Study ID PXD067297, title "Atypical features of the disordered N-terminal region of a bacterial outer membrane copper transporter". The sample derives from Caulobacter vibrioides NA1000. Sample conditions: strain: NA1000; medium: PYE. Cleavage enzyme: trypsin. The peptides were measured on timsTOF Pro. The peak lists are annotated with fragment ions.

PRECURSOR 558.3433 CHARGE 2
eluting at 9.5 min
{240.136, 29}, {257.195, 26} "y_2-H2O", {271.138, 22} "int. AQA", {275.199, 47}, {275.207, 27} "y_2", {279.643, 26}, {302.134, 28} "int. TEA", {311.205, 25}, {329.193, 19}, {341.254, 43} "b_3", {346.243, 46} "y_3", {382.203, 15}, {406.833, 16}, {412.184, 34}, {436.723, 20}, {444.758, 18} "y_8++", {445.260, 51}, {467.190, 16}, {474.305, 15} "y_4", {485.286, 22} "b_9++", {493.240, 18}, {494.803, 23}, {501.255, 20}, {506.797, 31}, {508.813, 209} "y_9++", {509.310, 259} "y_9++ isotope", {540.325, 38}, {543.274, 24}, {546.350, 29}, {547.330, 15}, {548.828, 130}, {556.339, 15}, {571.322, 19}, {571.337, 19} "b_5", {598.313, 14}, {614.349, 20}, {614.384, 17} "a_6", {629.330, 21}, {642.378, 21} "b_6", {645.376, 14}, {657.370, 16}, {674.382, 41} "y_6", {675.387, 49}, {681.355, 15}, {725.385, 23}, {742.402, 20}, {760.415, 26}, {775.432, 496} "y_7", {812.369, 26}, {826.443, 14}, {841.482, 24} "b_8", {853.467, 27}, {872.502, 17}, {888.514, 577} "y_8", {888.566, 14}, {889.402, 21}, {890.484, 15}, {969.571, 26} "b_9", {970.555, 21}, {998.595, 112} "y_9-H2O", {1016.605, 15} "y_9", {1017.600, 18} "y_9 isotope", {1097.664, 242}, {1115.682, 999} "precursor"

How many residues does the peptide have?
Residue count: 10.

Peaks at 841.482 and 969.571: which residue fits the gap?
That is a gap of 128.089, so it matches lysine (K) (residue mass 128.095).

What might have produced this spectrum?
#1 VKLTEAQAKK | 99%

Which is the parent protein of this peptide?
Nucleoside diphosphate kinase (ndk, B8GW43), residues 39 to 48.

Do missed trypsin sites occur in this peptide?
Yes, 2: after K2 and K9.

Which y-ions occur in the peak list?
y2, y3, y4, y6, y7, y8 and y9.

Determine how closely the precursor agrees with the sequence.
With a calculated m/z of 558.3428, the error comes to +0.9 ppm.